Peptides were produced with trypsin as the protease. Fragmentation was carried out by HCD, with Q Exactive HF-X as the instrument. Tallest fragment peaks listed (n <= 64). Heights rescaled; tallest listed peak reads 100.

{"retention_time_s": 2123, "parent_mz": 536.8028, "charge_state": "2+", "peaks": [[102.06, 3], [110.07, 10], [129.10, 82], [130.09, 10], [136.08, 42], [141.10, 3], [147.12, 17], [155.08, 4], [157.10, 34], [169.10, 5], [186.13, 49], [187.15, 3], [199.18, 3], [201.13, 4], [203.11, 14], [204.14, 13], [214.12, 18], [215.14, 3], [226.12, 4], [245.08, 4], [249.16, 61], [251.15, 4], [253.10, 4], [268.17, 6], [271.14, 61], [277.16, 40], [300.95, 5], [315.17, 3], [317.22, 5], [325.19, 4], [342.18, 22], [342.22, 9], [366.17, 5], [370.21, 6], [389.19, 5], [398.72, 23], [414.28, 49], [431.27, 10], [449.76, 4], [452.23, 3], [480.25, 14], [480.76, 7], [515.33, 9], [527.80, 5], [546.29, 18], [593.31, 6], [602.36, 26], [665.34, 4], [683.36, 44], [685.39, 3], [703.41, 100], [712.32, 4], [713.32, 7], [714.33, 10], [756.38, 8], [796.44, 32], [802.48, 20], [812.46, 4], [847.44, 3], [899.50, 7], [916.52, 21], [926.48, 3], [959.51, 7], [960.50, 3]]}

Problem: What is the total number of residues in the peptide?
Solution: 9 amino acid residues.

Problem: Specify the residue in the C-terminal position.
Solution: K = lysine.

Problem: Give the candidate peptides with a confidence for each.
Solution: LYIHDNLGK
P(correct): 99%

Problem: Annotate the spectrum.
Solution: y1 at 147.12, y2 at 204.14, y3 at 317.22, y4 at 431.27, y5 at 546.29, y6 at 683.36, y6++ at 342.18, y7 at 796.44, y7++ at 398.72, y8 at 959.51, b2 at 277.16, b6 at 756.38, b8 at 926.48, y1-H2O at 129.10, y1-NH3 at 130.09, y2-H2O at 186.13, y6-H2O at 665.34, a2 at 249.16, imm. H at 110.07, imm. Y at 136.08
Another precursor seems to contribute: GVNVTSTPGIK [z=2] - b2 at 157.10, b3 at 271.14, b4 at 370.21, y4 at 414.28, y5 at 515.33, y6 at 602.36, y7 at 703.41, y8 at 802.48, y9 at 916.52